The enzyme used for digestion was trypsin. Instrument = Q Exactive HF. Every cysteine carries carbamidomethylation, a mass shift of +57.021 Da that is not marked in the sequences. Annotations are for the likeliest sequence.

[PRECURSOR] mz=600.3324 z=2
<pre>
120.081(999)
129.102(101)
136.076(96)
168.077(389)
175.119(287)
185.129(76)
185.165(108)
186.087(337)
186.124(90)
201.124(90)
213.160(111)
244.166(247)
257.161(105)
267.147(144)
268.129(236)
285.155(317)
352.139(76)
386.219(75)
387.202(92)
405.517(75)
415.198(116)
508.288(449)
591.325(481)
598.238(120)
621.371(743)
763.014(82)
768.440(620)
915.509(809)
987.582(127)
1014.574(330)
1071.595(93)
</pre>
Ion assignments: 175.119 -> y1 +R; 508.288 -> y4 +SFV; 621.371 -> y5 +L; 768.440 -> y6 +F; 915.509 -> y7 +F; 1014.574 -> y8 +V; 1071.595 -> y9 +G; 186.087 -> b2 +QG; 285.155 -> b3 +V; 168.077 -> b2-H2O; 267.147 -> b3-H2O; 268.129 -> b3-NH3; 415.198 -> b4-NH3; 257.161 -> a3; 591.325 -> prec-H2O 2+; 201.124 -> int(LS); 120.081 -> immonium F
Sequence: QGVFFLSFVR 0.99
Modifications: none; Molecular formula: C59H86N14O13; Calculated monoisotopic mass: 1198.6499 Da; Share of listed intensity explained: 82%; Cleavages seen: 7 of 9; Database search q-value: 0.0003; Protein's organism: Stylophora pistillata; Measured neutral mass: 1198.650 Da